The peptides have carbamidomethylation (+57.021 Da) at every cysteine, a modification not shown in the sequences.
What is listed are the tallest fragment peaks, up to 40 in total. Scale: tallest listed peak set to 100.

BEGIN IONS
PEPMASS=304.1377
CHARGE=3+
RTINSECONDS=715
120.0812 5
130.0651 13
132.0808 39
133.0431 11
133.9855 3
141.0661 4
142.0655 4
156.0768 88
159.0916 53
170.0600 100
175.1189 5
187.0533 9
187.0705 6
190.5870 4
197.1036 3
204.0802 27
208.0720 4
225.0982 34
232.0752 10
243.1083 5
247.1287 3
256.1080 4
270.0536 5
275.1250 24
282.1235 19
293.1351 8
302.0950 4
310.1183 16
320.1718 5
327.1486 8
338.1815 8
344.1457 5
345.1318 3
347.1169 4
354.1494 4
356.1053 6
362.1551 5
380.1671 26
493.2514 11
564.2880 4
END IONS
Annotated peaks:
mz,ion
156.0768,y1
293.1351,y2
380.1671,y3
190.5870,y3²⁺
493.2514,y4
247.1287,y4²⁺
564.2880,y5
347.1169,b2
275.1250,y2-H2O
362.1551,y3-H2O
320.1718,internal-LSH-H2O
338.1815,internal-LSH
133.0431,immonium C(cam)
159.0916,immonium W
Peptide: WCALSHH
Probability: 0.99
Calculated monoisotopic mass: 909.3916 Da
Error: -0.3 ppm
Share of listed intensity explained: 43%
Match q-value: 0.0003
Precursor neutral mass: 909.391 Da
Stretches of unproven order: W1-C2

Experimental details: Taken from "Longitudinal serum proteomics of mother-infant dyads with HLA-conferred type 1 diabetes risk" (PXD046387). The sample was sourced from Homo sapiens. Experimental condition: material: serum; clinical group: HLA-conferred type 1 diabetes risk; time: time of delivery. The protease used was trypsin. Fragmentation was carried out by HCD, with Q Exactive HF as the instrument.